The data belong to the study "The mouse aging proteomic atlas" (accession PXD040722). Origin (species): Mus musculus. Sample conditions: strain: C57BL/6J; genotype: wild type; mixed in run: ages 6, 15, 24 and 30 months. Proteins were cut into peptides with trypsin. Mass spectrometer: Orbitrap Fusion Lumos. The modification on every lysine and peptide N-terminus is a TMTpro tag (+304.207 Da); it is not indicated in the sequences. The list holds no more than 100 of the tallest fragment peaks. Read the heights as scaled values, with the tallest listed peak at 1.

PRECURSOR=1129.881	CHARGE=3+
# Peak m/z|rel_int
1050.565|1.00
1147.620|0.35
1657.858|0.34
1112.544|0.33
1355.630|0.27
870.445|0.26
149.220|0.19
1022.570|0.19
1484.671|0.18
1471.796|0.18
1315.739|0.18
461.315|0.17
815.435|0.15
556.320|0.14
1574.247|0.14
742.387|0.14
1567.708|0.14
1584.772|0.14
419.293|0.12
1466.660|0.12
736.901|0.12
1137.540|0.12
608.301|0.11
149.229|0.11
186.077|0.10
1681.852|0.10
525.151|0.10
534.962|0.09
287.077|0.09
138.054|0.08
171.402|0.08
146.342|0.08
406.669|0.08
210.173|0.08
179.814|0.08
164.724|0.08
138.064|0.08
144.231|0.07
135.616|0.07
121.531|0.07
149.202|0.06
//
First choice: RPQYSNPPVQGEVM[Oxidation]EGADNQGAGEQGRPV, 0.85
Mods: oxidation on M14 | Backbone bonds with an ion: 11 of 28 | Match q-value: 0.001 | Taxon: Mus musculus | Precursor neutral mass: 3386.621 Da | Peptide ends: one end was not made by the enzyme | Residues whose order the peaks leave open: P2-N6, P8-Q10, G11-E12, V13-M14, G16-D18, N19-Q20, G21-A22, G23-E24, Q25-V29
Peak assignments: 461.315 (b(1)) | 556.320 (y(5)) | 608.301 (int(PPVQGE)) | 742.387 (y(7)) | 870.445 (y(9)) | 1022.570 (a(6)) | 1050.565 (b(6)) | 1112.544 (y(11)) | 1147.620 (b(7)) | 1355.630 (y(14)) | 1466.660 (y(15)-H2O) | 1471.796 (b(10)) | 1484.671 (y(15)) | 1567.708 (y(16)-CH4SO) | 1657.858 (b(12))